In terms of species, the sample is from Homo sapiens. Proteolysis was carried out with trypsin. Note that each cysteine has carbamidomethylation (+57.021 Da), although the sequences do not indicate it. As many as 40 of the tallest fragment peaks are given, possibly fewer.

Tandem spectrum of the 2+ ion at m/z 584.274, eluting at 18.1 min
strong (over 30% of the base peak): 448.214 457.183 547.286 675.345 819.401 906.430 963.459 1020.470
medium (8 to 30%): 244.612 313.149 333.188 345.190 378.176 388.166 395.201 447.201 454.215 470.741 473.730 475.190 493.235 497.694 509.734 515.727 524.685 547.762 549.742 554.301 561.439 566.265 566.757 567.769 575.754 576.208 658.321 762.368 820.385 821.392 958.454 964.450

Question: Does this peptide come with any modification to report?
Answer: None to report.

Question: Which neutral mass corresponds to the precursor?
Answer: The expression (m/z − 1.00728) × 2 evaluates to 1166.533 Da.

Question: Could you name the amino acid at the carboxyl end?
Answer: Residue: arginine (R).

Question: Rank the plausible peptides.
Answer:
1) FGGSGSQVDSAR (prob. 99%)

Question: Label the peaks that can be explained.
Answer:
y11: 1020.470
y5: 547.286
y6: 675.345
y8: 819.401
y4: 448.214
y9: 906.430
y10: 963.459
y3: 333.188
y7: 762.368
b5-H2O: 388.166
y6-NH3: 658.321
p-NH3++: 575.754
b6-H2O: 475.190

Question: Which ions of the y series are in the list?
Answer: y3, y4, y5, y6, y7, y8, y9, y10 and y11.

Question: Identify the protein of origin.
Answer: 26S proteasome non-ATPase regulatory subunit 2 (PSMD2, Q13200), residues 358 to 369.

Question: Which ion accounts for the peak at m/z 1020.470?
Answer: m/z 1020.470, ion y11, the last 11 residues (GGSGSQVDSAR), charge 1+.

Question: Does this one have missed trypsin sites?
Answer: The peptide contains none.